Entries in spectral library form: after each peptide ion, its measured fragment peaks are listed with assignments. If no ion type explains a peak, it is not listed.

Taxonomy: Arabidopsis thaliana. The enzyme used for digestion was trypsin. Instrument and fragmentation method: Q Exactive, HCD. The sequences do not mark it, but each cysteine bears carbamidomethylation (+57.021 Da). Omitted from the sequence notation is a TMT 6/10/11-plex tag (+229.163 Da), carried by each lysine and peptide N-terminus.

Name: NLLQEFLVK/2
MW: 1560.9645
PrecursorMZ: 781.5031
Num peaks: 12
120.083 47 F immonium
230.174 100 whole tag
344.216 33 b1
376.281 54 y1
457.303 45 b2
475.352 17 y2
570.387 22 b3
588.431 15 y3
698.461 16 b4
827.502 24 b5
974.569 22 b6
1087.665 16 b7
Estimated confidence: 99%

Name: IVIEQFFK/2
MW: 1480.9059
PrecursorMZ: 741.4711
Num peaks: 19
120.083 14 F immonium
230.174 100 whole tag
315.265 30 a1
343.260 48 b1
371.195 3 int IEQ
376.282 34 y1
414.338 5 a2
442.331 38 b2
523.349 12 y2
555.417 17 b3
670.425 18 y3
684.461 15 b4
798.483 12 y4
812.524 13 b5
909.527 4 y5-H2O
927.528 17 y5
959.588 7 b6
1040.615 14 y6
1139.672 12 y7
Estimated confidence: 99%

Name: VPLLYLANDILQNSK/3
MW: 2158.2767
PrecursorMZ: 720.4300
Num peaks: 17
136.075 100 Y immonium
230.169 58 whole tag
301.244 15 a1
329.236 25 b1
376.276 37 y1
414.193 10 int LAND
463.305 23 y2
539.369 16 b3
577.349 38 y3
652.452 77 b4
687.379 12 y4-H2O
688.376 18 y4-NH3
689.389 11 y4-NH3 isotope
705.411 28 y4
815.522 78 b5
818.487 28 y5
928.608 22 b6
Estimated confidence: 99%

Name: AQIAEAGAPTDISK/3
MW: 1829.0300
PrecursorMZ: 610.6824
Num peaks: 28
171.112 24 int PT-CO
181.098 5 int PT-H2O
199.107 18 int PT
201.087 8 int AE
201.123 4 int IS
230.169 41 whole tag
296.122 18 int PTD-H2O
301.205 11 b1
314.133 45 int PTD
376.274 41 y1
427.220 4 int PTDI
429.263 43 b2
445.258 15 y6^2
463.306 100 y2
514.349 11 a3
542.347 58 b3
576.391 47 y3
613.385 49 b4
691.415 48 y4
714.434 10 a5
742.426 81 b5
785.460 4 a6
792.463 38 y5
813.463 27 b6
870.484 76 b7
889.516 46 y6
913.528 17 a8
941.524 36 b8
Estimated confidence: 99%